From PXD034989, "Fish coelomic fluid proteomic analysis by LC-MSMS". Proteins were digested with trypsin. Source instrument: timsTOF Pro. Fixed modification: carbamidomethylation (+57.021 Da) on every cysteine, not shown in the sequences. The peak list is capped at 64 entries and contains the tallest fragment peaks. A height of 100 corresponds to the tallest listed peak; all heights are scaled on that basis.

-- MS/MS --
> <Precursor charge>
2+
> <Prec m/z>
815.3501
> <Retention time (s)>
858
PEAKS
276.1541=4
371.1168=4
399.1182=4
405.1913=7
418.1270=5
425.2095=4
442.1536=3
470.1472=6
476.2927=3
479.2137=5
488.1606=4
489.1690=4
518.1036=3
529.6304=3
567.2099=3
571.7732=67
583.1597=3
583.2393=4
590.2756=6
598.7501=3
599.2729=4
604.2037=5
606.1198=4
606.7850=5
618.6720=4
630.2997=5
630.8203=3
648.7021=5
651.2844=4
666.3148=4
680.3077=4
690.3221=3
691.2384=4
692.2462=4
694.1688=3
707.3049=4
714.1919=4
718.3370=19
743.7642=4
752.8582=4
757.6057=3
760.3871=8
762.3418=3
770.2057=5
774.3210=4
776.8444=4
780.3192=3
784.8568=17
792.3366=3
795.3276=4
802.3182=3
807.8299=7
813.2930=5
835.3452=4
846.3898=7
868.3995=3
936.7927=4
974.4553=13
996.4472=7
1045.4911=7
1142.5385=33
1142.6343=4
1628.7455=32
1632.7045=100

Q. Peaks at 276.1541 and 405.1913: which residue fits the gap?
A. With a residue mass of 129.0426, glutamate (E) matches the gap of 129.0372.

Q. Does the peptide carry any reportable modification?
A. Yes; acetylation on the N-terminus.

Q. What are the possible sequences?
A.
1. (+42.01)-SGDDAPAQQQNAEEK (99%)

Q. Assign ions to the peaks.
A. 276.15 [y2+] | 405.19 [y3+] | 590.28 [y5+] | 718.34 [y6+] | 846.39 [y7+] | 974.46 [y8+] | 1045.49 [y9+] | 1142.54 [y10+] | 571.77 [y10++] | 488.16 [b5+] | 479.21 [y8-NH3++] | 399.12 [b4-H2O+] | 470.15 [b5-H2O+] | 425.21 [int(PAQQ)]

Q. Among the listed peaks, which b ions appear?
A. b5.